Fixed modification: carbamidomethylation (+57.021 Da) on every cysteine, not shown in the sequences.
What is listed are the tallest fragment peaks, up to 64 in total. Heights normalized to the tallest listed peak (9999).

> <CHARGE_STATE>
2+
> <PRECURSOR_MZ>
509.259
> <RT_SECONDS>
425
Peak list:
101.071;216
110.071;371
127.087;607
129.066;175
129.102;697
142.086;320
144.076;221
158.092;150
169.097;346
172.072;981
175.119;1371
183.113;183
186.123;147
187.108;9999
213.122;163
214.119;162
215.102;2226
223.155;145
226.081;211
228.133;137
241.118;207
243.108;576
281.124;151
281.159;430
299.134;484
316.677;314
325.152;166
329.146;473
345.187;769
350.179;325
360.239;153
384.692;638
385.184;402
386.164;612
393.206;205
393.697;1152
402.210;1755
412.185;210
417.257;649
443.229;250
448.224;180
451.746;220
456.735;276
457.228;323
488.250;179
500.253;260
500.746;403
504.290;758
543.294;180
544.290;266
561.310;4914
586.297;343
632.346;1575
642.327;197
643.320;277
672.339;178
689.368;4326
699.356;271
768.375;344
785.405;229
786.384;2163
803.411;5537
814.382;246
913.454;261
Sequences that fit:
1. DVNGAGSGGKR 99%
Modified residues: none | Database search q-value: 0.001 | Peptide ends: one end was not made by the enzyme | Stretches of unproven order: G9-K10
Marked peaks: 101.071 is GA-CO internal, 129.066 is GA internal, 144.076 is NG-CO internal, 158.092 is y1-NH3, 172.072 is NG internal, 175.119 is y1, 186.123 is GK internal, 187.108 is a2, 214.119 is VN internal, 215.102 is b2, 243.108 is NGA internal, 281.159 is y6 2+, 316.677 is y7 2+, 329.146 is b3, 345.187 is y8 2+, 360.239 is y3, 386.164 is b4, 393.206 is y9-H2O 2+, 393.697 is y9-NH3 2+, 402.210 is y9 2+, 417.257 is y4, 443.229 is y10-NH3 2+, 451.746 is y10 2+, 500.253 is precursor-H2O 2+, 500.746 is precursor-NH3 2+, 504.290 is y5, 543.294 is y6-H2O, 544.290 is y6-NH3, 561.310 is y6, 632.346 is y7, 672.339 is y8-NH3, 689.368 is y8, 785.405 is y9-H2O, 786.384 is y9-NH3, 803.411 is y9

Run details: Proteins were subjected to digestion with trypsin. The spectra were recorded on Orbitrap Exploris 480.